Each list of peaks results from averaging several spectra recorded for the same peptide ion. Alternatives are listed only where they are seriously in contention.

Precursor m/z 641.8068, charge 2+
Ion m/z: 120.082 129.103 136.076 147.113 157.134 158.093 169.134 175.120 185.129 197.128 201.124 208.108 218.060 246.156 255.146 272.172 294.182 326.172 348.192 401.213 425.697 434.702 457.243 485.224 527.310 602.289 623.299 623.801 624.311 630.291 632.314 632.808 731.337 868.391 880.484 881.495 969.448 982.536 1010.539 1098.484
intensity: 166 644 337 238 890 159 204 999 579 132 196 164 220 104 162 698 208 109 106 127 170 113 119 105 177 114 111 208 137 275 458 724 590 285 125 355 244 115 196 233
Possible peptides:
* ALETHTY(ox)FER (very strong, 99%)
Molecular formula: C57H83N15O19 | Calculated monoisotopic mass: 1281.5990 Da | Intensity explained: 52% | Stretches of unproven order: A1-L2, Y7-E9
Marked peaks: 175.120 y1+; 630.291 y4+; 731.337 y5+; 868.391 y6+; 434.702 y6++; 969.448 y7+; 485.224 y7++; 1098.484 y8+; 185.129 b2+; 158.093 y1-NH3+; 425.697 y6-H2O++; 157.134 a2+; 632.808 p-H2O++; 120.082 imm. F; 136.076 imm. Y

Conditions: Species sampled: Escherichia coli. Fragmentation mode: HCD.